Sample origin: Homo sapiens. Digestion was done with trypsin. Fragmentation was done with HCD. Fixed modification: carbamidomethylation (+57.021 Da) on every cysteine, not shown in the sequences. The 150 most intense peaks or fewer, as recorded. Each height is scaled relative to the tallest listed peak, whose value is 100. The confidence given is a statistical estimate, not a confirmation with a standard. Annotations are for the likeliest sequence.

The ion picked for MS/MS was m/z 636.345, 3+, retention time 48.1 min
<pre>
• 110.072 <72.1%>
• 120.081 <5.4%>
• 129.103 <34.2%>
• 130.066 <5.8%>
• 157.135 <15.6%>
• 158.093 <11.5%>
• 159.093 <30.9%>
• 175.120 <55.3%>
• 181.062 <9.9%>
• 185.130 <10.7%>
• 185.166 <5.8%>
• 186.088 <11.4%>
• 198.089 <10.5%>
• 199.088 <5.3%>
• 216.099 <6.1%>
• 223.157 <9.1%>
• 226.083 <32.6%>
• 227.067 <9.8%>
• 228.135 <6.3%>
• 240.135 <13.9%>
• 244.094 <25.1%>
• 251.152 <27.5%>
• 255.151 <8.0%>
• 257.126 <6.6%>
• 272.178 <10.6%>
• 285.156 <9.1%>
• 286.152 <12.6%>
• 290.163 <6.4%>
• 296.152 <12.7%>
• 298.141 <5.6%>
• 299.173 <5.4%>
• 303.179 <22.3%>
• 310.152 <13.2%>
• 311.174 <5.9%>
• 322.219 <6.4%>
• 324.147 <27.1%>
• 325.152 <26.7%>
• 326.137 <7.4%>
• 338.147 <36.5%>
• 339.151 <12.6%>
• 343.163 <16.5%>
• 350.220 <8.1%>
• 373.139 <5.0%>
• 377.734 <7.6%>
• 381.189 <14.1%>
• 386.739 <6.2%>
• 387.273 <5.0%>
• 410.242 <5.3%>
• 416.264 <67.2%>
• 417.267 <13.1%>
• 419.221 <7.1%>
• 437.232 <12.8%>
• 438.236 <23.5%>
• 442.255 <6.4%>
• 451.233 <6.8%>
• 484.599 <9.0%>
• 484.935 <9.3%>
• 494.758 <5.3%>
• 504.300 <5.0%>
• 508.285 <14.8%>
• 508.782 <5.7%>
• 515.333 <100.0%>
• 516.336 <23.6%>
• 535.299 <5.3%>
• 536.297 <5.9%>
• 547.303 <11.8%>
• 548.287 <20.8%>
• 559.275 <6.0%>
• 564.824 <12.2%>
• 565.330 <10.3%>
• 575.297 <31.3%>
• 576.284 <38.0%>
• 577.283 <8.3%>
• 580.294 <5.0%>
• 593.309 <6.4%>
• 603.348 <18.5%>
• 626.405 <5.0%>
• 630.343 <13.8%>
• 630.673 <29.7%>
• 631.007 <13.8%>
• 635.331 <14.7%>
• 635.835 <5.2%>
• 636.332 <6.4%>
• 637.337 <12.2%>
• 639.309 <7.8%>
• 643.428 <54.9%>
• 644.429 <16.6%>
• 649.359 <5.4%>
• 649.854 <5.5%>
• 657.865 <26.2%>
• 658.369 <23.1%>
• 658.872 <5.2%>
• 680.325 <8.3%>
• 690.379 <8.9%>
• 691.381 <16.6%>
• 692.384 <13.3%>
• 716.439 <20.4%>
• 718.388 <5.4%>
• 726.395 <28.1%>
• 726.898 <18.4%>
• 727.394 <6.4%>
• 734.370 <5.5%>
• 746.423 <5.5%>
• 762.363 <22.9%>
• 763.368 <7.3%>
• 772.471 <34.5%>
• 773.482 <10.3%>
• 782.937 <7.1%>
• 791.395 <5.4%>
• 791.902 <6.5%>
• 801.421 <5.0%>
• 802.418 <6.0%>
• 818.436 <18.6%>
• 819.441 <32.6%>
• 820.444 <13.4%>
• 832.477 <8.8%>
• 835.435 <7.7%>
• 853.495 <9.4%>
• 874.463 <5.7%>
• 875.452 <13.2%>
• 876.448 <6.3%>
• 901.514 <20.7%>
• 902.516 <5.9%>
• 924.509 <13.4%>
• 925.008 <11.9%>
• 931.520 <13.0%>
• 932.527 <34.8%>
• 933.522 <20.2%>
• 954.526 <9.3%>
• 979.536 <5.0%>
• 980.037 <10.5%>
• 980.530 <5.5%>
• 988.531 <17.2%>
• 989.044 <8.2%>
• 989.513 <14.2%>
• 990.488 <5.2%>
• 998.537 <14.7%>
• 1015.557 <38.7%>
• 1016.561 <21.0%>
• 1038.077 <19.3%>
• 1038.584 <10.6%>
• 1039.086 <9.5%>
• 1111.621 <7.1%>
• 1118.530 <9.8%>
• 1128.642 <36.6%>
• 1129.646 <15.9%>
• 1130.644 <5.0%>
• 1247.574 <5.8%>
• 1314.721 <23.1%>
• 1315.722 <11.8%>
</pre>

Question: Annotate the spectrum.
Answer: 175.120 [y1 +R]; 303.179 [y2 +Q]; 416.264 [y3 +I]; 515.333 [y4 +V]; 643.428 [y5 +K]; 322.219 [y5++]; 772.471 [y6 +E]; 386.739 [y6++]; 901.514 [y7 +E]; 1015.557 [y8 +N]; 508.285 [y8++]; 1128.642 [y9 +L]; 564.824 [y9++]; 1314.721 [y10 +W]; 657.865 [y10++]; 726.395 [y11++ +H]; 782.937 [y12++ +L]; 832.477 [y13++ +V]; 244.094 [b2 +QD]; 343.163 [b3 +V]; 593.309 [b5 +LH]; 158.093 [y1-NH3]; 286.152 [y2-NH3]; 626.405 [y5-NH3]; 377.734 [y6-H2O++]; 442.255 [y7-H2O++]; 998.537 [y8-NH3]; 1111.621 [y9-NH3]; 226.083 [b2-H2O]; 227.067 [b2-NH3]; 326.137 [b3-NH3]; 438.236 [b4-H2O]; 575.297 [b5-H2O]; 576.284 [b5-NH3]; 762.363 [b6-NH3]; 381.189 [b6-H2O++]; 874.463 [b7-H2O]; 875.452 [b7-NH3]; 494.758 [b8-H2O++]; 1118.530 [b9-NH3]; 559.275 [b9-H2O++]; 1247.574 [b10-NH3]; 216.099 [a2]; 630.343 [precursor-H2O+++]; 630.673 [precursor-NH3+++]; 223.157 [internal-LH-CO]; 228.135 [internal-LN]; 251.152 [internal-LH]; 296.152 [internal-HW-CO]; 324.147 [internal-HW]; 350.220 [internal-VLH]; 373.139 [internal-NEE]; 437.232 [internal-LHW]; 536.297 [internal-VLHW]; 110.072 [immonium H]; 159.093 [immonium W]; 417.267 [y3 M+1]; 516.336 [y4 M+1]; 565.330 [y9++ M+1]; 577.283 [b5-NH3 M+1]; 631.007 [precursor-NH3+++ M+1]; 644.429 [y5 M+1]; 658.369 [y10++ M+1]; 658.872 [y10++ M+2]; 726.898 [y11++ M+1]; 727.394 [y11++ M+2]; 763.368 [b6-NH3 M+1]; 876.448 [b7-NH3 M+1]; 902.516 [y7 M+1]; 1016.561 [y8 M+1]; 1129.646 [y9 M+1]; 1130.644 [y9 M+2]; 1315.722 [y10 M+1]

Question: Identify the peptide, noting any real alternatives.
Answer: QDVLHWLNEEKVIQR
Certainty: 99%

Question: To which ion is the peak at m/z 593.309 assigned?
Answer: The ion b5 accounts for m/z 593.309: the first 5 residues (QDVLH), charge 1+.

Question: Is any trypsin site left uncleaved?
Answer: Cleavage did not occur after K11; the total is 1.

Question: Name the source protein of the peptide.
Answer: Serine/threonine-protein phosphatase 6 regulatory subunit 2 (PPP6R2, O75170), residues 180 to 194.